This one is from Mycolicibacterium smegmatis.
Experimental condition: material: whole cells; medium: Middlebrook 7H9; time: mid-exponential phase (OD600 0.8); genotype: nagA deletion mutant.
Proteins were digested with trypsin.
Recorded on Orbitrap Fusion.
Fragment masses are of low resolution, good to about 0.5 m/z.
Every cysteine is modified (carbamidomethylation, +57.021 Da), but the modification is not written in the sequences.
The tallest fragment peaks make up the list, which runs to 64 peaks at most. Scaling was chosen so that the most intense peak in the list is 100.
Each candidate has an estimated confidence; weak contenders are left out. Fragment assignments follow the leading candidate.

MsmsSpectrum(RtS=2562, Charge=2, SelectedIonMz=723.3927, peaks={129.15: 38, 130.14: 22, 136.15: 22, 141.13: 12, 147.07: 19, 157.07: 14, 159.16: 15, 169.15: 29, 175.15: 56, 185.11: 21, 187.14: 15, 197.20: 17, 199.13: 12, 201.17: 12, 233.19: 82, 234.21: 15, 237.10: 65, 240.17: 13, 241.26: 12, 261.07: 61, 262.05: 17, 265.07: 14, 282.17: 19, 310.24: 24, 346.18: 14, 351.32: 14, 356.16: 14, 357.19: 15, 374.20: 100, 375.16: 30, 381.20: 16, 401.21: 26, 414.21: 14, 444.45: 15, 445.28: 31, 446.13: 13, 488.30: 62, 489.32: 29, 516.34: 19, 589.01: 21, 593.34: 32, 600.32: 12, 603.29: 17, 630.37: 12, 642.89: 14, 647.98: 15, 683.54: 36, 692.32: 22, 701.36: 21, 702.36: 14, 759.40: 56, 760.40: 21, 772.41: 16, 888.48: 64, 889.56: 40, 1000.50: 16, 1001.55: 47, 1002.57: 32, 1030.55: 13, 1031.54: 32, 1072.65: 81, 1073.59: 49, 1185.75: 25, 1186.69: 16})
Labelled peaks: [(157.07, "y1-H2O"), (175.15, "y1"), (233.19, "a2"), (261.07, "b2"), (346.18, "a3"), (356.16, "b3-H2O"), (374.20, "b3"), (375.16, "b3 13C"), (445.28, "b4"), (488.30, "y5"), (593.34, "y12++"), (603.29, "y6"), (759.40, "y8"), (760.40, "y8 13C"), (888.48, "y9"), (889.56, "y9 13C"), (1001.55, "y10"), (1002.57, "y10 13C"), (1072.65, "y11"), (1073.59, "y11 13C"), (1185.75, "y12"), (1186.69, "y12 13C")]
Candidate sequences:
1) M(+15.99)LIAIEGVDGAGKR [99%]
Modified residues: oxidation on M1
Calculated mass: 1444.7708 Da
Explained intensity: 53%
Bond coverage: 8 of 13
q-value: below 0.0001
From protein: Thymidylate kinase (MSMEG_1873, A0QTK1)